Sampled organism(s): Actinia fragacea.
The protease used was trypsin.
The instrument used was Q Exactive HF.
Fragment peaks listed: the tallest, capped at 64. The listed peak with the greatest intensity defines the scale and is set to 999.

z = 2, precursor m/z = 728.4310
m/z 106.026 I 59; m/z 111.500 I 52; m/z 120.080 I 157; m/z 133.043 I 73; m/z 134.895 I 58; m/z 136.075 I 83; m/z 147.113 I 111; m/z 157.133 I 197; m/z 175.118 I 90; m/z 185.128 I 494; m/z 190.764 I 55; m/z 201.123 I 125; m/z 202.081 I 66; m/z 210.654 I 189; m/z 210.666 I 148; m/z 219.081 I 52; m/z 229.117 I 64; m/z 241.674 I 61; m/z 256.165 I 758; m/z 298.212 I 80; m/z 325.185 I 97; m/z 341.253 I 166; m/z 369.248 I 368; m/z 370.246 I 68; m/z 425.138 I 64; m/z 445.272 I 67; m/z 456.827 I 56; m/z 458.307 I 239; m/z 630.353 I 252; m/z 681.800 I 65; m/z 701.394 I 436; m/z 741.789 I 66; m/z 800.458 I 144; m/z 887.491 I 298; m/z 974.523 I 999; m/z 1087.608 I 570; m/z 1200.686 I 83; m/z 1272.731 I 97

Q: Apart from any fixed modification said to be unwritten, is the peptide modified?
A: No modifications to list.

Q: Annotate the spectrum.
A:
* 157.133 = a2
* 175.118 = y1
* 185.128 = b2
* 201.123 = int LS
* 256.165 = b3
* 298.212 = int LAI
* 341.253 = a4
* 369.248 = b4
* 370.246 = y3-17
* 458.307 = y4
* 630.353 = y6
* 701.394 = y7
* 800.458 = y8
* 887.491 = y9
* 974.523 = y10
* 1087.608 = y11
* 1200.686 = y12

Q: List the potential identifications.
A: ALAILSSVAGDALVR (confidence 99%)

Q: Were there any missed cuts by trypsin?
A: Missed sites: 0.

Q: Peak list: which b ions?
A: b2, b3 and b4.